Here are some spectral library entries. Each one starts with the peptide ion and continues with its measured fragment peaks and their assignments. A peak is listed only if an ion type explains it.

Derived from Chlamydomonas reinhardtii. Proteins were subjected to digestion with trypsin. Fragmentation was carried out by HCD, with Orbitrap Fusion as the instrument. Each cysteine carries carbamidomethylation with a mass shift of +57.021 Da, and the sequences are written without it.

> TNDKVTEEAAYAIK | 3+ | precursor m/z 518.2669
129.10 / 46 [y1-H2O]
130.09 / 27 [y1-NH3]
136.08 / 68 [immonium Y]
147.11 / 47 [y1]
173.13 / 44 [int(VT-CO)]
201.12 / 24 [int(VT)]
207.11 / 16 [int(AY-CO)]
216.10 / 34 [b2]
231.10 / 12 [int(TE)]
235.11 / 16 [int(AY)]
244.13 / 16 [int(DK)]
260.20 / 44 [y2]
306.14 / 56 [int(AAY)]
331.12 / 15 [b3]
331.23 / 49 [y3]
343.20 / 16 [int(DKV)]
377.18 / 31 [int(AAYA)]
394.69 / 11 [b7²⁺]
442.19 / 17 [b4-NH3]
457.24 / 12 [int(NDKV)]
459.22 / 14 [b4]
494.30 / 79 [y4]
540.28 / 17 [b5-H2O]
558.29 / 28 [b5]
565.33 / 74 [y5]
636.37 / 100 [y6]
642.31 / 11 [b6-NH3]
659.34 / 18 [b6]
669.35 / 43 [y12²⁺]
726.37 / 48 [y13²⁺]
765.42 / 65 [y7]
770.37 / 13 [b7-H2O]
771.35 / 14 [b7-NH3]
788.38 / 23 [b7]
894.46 / 21 [y8]
917.42 / 15 [b8]
977.49 / 12 [y9-H2O]
995.50 / 39 [y9]
1059.50 / 13 [b10]
1094.57 / 15 [y10]
Probability correct: 99%

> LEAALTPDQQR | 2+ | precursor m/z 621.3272
175.12 / 15 [y1]
215.14 / 34 [a2]
243.13 / 51 [b2]
314.17 / 42 [b3]
357.21 / 17 [a4]
385.21 / 13 [b4]
431.24 / 16 [y3]
643.32 / 100 [y5]
744.36 / 73 [y6]
857.45 / 38 [y7]
928.49 / 20 [y8]
999.52 / 44 [y9]
Probability correct: 99%

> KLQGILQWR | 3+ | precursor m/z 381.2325
158.09 / 24 [y1-NH3]
159.09 / 15 [immonium W]
175.12 / 35 [y1]
224.18 / 11 [b2-H2O]
299.17 / 36 [int(LQG)]
344.17 / 10 [y2-NH3]
361.20 / 62 [y2]
427.27 / 57 [b4]
472.23 / 31 [y3-NH3]
489.26 / 100 [y3]
512.36 / 20 [a5]
540.35 / 45 [b5]
602.34 / 42 [y4]
Probability correct: 99%